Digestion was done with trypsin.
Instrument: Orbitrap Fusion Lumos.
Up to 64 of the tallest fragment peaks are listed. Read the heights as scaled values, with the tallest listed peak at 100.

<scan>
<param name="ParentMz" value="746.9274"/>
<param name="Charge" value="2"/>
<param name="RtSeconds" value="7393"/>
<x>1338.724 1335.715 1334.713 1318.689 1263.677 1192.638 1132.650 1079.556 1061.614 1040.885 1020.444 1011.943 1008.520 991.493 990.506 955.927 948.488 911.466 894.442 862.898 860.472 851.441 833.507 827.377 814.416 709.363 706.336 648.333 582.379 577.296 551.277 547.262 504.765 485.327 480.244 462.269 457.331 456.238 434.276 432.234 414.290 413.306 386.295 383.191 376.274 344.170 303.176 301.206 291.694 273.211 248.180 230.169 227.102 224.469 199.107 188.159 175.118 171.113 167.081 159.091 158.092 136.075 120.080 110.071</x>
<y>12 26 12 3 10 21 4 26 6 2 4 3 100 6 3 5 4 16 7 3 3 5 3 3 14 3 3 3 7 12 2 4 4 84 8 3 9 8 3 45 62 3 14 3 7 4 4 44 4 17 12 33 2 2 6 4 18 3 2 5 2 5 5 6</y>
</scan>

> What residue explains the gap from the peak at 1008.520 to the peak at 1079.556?
Subtraction gives 71.036, which matches the residue mass of alanine (A) (71.037).

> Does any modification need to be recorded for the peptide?
Yes, a TMT 6/10/11-plex tag on the N-terminus.

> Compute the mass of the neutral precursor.
A neutral mass of 1491.840 Da follows from (m/z − 1.00728) × 2.

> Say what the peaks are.
y9 1008.520, b3 485.327, b2 414.290, y3 432.234, b1 301.206, tag ion 230.169, y10 1079.556, y11 1192.638, y1 175.118, a1 273.211, y8 911.466, y7 814.416, a2 386.295, int PPPGLD 577.296, a3 457.331, int PPGLD 480.244, y8^2 456.238, b4 582.379, y8-NH3 894.442, b9 1061.614, y9-NH3 991.493, W immonium 159.091, y2-NH3 344.170, y4 547.262, y9^2 504.765, b10 1132.650, int GL 171.113, int PPPGL 462.269, b7 833.507, y9-H2O 990.506, int PGLD 383.191, y1-NH3 158.092, int PPGLDA 551.277

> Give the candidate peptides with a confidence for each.
(tmt)-ALAPPPGLDAWR
Confidence in the match: very strong

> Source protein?
Acyl-coenzyme A diphosphatase NUDT19 (NUDT19, A0ABI7W7I0), residues 150 to 161.